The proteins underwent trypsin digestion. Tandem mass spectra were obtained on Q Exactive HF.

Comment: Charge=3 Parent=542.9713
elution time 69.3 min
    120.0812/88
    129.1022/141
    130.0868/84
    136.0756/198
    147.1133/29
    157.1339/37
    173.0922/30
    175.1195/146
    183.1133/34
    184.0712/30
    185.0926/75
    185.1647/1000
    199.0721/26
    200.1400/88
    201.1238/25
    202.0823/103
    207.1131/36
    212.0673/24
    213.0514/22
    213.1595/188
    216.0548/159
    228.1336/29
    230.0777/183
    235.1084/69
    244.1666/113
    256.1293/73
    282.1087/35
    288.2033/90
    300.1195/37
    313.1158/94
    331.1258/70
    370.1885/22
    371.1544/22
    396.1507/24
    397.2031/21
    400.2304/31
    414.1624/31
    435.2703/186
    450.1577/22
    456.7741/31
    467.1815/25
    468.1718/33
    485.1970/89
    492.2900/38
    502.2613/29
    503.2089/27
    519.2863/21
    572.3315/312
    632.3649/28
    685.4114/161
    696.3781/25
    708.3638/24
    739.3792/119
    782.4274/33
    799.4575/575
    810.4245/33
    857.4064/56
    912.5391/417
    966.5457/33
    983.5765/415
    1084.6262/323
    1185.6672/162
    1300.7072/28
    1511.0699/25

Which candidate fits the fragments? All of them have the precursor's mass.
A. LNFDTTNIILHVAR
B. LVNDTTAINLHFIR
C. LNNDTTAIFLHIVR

Choose B, LVNDTTAINLHFIR. Matched b and y ions per candidate: 2 for A, 15 for B and 2 for C.

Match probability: 99%
Peak assignments: 120.08 (immonium F) | 173.09 (TA internal) | 175.12 (y1) | 185.16 (a2) | 200.14 (IN-CO internal) | 202.08 (ND-CO internal) | 213.16 (b2) | 228.13 (IN internal) | 230.08 (ND internal) | 288.20 (y2) | 313.12 (NDT-H2O internal) | 331.13 (NDT internal) | 400.23 (y6++) | 435.27 (y3) | 456.77 (y7++) | 492.29 (y8++) | 572.33 (y4) | 685.41 (y5) | 782.43 (y6-NH3) | 799.46 (y6) | 810.42 (b8-H2O) | 912.54 (y7) | 966.55 (y8-NH3) | 983.58 (y8) | 1084.63 (y9) | 1185.67 (y10) | 1300.71 (y11)